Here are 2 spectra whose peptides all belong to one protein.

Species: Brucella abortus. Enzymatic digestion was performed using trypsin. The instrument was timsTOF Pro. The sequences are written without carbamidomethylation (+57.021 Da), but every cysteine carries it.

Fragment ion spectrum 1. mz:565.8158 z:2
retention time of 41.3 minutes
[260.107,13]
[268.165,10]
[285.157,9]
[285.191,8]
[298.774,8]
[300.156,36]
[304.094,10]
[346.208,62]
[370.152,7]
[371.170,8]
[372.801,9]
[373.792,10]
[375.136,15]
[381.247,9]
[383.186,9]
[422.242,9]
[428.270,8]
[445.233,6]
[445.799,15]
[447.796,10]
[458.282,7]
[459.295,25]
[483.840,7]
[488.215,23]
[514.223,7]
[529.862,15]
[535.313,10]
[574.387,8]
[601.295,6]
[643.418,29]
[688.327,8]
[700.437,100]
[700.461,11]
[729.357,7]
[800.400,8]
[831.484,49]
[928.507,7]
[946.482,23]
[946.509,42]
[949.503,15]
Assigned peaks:
* 260.107 = internal-MGA
* 300.156 = b3
* 346.208 = y4
* 375.136 = internal-DMGA
* 459.295 = y5
* 488.215 = b5
* 643.418 = y7
* 700.437 = y8
* 831.484 = y9
* 928.507 = y10-H2O
* 946.509 = y10
Proposed peptides:
- ALDMGALIAGAK, probability 99%

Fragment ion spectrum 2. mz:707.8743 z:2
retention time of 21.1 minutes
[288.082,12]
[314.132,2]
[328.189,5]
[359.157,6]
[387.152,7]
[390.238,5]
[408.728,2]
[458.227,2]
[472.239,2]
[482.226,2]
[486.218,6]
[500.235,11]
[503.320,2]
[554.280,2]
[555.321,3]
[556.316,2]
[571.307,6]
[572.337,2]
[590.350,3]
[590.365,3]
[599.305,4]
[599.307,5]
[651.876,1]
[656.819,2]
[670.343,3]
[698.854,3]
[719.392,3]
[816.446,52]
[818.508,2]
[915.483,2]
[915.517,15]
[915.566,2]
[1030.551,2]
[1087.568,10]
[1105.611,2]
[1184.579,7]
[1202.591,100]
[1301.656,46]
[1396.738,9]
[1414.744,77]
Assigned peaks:
* 288.082 = internal-N[+0.9840]GD
* 328.189 = b3
* 387.152 = internal-VN[+0.9840]GD
* 390.238 = y3
* 408.728 = y7²⁺
* 472.239 = a5
* 482.226 = b5-H2O
* 500.235 = b5
* 503.320 = y4
* 571.307 = a6
* 572.337 = y5-H2O
* 590.350 = y5
* 599.305 = b6
* 670.343 = internal-PESLKD
* 719.392 = y6
* 816.446 = y7
* 915.517 = y8
* 1030.551 = y9
* 1087.568 = y10
* 1184.579 = y11-H2O
* 1202.591 = y11
* 1301.656 = y12
* 1414.744 = prec
Proposed peptides:
- IVN[+0.9840]GDVPESLKDK, probability 99%

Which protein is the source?
Chaperone protein ClpB (clpB, Q57B27).

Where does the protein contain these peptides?
IVNGDVPESLKDK (224-236), ALDMGALIAGAK (240-251).

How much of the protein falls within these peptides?
3% coverage, from 25 of 874 residues.